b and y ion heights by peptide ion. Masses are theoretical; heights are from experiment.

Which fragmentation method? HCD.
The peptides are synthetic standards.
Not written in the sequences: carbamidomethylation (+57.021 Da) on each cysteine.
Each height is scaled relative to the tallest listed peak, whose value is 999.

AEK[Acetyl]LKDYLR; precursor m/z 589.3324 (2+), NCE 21
175.119=230 [y_1] 201.087=50 [b_2] 371.193=500 [b_3]
451.266=649 [y_3] 484.277=280 [b_4] 489.293=999 [y_7²⁺]
553.814=130 [y_8²⁺] 566.293=330 [y_4] 694.388=430 [y_5]
727.398=470 [b_6] 807.472=420 [y_6] 890.462=50 [b_7]
977.578=130 [y_7] 1003.546=110 [b_8]

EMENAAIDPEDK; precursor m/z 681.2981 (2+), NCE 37
147.113=30 [y_1] 261.090=70 [b_2] 262.140=230 [y_2]
390.133=20 [b_3] 391.182=50 [y_3] 488.235=999 [y_4]
575.213=20 [b_5] 603.262=180 [y_5] 716.346=100 [y_6]
787.383=150 [y_7] 858.420=70 [y_8] 972.463=50 [y_9]
1101.506=30 [y_10]

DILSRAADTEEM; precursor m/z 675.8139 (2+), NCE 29
150.058=884 [y_1] 229.118=539 [b_2] 279.101=287 [y_2]
342.202=115 [b_3] 408.144=57 [y_3] 421.722=11 [b_8²⁺]
429.234=23 [b_4] 472.246=80 [b_9²⁺] 509.191=46 [y_4]
536.767=57 [b_10²⁺] 561.758=23 [y_10²⁺] 585.336=138 [b_5]
601.288=34 [b_11²⁺] 624.218=23 [y_5] 656.373=103 [b_6]
727.410=402 [b_7] 842.437=494 [b_8] 922.393=46 [y_8]
943.484=321 [b_9] 1009.425=207 [y_9] 1072.527=999 [b_10]
1122.510=230 [y_10] 1201.570=459 [b_11]

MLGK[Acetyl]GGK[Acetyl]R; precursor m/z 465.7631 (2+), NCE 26
175.119=20 [y_1] 245.132=210 [b_2] 302.153=30 [b_3]
315.190=30 [y_5²⁺] 343.701=110 [y_6²⁺] 400.243=180 [y_7²⁺]
402.246=40 [y_3] 459.267=440 [y_4] 472.259=40 [b_4]
629.373=90 [y_5] 686.394=999 [y_6] 799.478=150 [y_7]

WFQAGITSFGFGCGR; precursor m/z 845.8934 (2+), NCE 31
175.119=50 [y_1] 232.140=50 [y_2] 334.155=270 [b_2]
392.171=30 [y_3] 449.193=150 [y_4] 462.214=230 [b_3]
533.251=50 [b_4] 590.272=40 [b_5] 596.261=70 [y_5]
653.282=310 [y_6] 679.320=10 [y_13²⁺] 703.356=30 [b_6]
800.351=250 [y_7] 887.383=410 [y_8] 988.431=999 [y_9]
1101.515=230 [y_10] 1158.536=899 [y_11] 1229.573=819 [y_12]
1357.632=350 [y_13] 1504.700=100 [y_14]

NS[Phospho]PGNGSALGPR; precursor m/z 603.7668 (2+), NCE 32
175.119=90 [y_1] 272.172=110 [y_2] 282.049=280 [b_2]
329.193=490 [y_3] 442.277=200 [y_4] 463.246=999 [y_10²⁺]
513.314=230 [y_5] 600.346=270 [y_6] 657.368=779 [y_7]
771.411=709 [y_8] 828.432=839 [y_9] 925.485=669 [y_10]

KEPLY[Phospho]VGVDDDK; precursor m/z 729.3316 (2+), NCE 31
147.113=190 [y_1] 258.145=100 [b_2] 262.140=210 [y_2]
355.198=40 [b_3] 377.167=40 [y_3] 492.194=70 [y_4]
552.236=20 [y_9²⁺] 591.262=20 [y_5] 600.763=999 [y_10²⁺]
648.284=200 [y_6] 711.311=110 [b_5] 747.352=180 [y_7]
990.382=160 [y_8] 1103.466=100 [y_9] 1196.523=40 [b_10]
1200.518=539 [y_10] 1311.550=80 [b_11]

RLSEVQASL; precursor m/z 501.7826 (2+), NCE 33
132.102=350 [y_1] 219.134=579 [y_2] 243.637=10 [b_4²⁺]
270.192=20 [b_2] 290.171=40 [y_3] 293.171=110 [b_5²⁺]
357.201=120 [b_6²⁺] 392.719=60 [b_7²⁺] 436.235=20 [b_8²⁺]
486.267=719 [b_4] 585.336=919 [b_5] 713.394=999 [b_6]
784.431=589 [b_7] 871.463=220 [b_8]

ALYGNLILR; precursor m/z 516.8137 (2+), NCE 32
175.119=110 [y_1] 185.128=210 [b_2] 288.203=110 [y_2]
348.192=10 [b_3] 401.287=180 [y_3] 424.753=50 [y_7²⁺]
514.371=120 [y_4] 628.414=190 [y_5] 685.436=779 [y_6]
848.499=999 [y_7] 961.583=20 [y_8]

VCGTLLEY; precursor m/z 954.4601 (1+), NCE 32
182.081=50 [y_1] 260.106=999 [b_2] 311.124=120 [y_2]
317.128=340 [b_3] 418.175=699 [b_4] 424.208=70 [y_3]
531.260=430 [b_5] 537.292=50 [y_4] 644.344=190 [b_6]
773.386=120 [b_7]

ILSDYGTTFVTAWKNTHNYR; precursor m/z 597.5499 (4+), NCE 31
175.119=330 [y_1] 227.175=584 [b_2] 314.207=53 [b_3]
430.883=64 [y_10³⁺] 452.225=74 [y_3] 466.738=64 [y_7²⁺]
559.778=244 [y_8²⁺] 580.294=96 [y_14³⁺] 589.284=266 [y_4]
595.297=244 [y_9²⁺] 645.821=903 [y_10²⁺] 653.655=64 [y_16³⁺]
690.332=191 [y_5] 695.355=670 [y_11²⁺] 768.889=606 [y_12²⁺]
792.409=106 [b_14²⁺] 804.375=414 [y_6] 819.413=510 [y_13²⁺]
869.937=340 [y_14²⁺] 898.447=999 [y_15²⁺] 932.470=276 [y_7]
979.979=414 [y_16²⁺] 1118.549=106 [y_8] 1189.586=96 [y_9]
1290.634=106 [y_10]

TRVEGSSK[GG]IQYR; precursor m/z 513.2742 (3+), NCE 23
175.119=130 [y_1] 258.156=40 [b_2] 290.166=90 [y_4²⁺]
338.182=380 [y_2] 357.224=50 [b_3] 411.235=290 [y_5²⁺]
454.751=290 [y_6²⁺] 466.241=889 [y_3] 480.249=430 [b_8²⁺]
486.267=200 [b_4] 498.267=160 [y_7²⁺] 526.778=100 [y_8²⁺]
536.791=450 [b_9²⁺] 543.289=80 [b_5] 579.325=999 [y_4]
600.820=280 [b_10²⁺] 630.321=300 [b_6] 682.352=110 [b_11²⁺]
717.353=290 [b_7] 821.463=70 [y_5] 908.495=40 [y_6]
959.490=100 [b_8]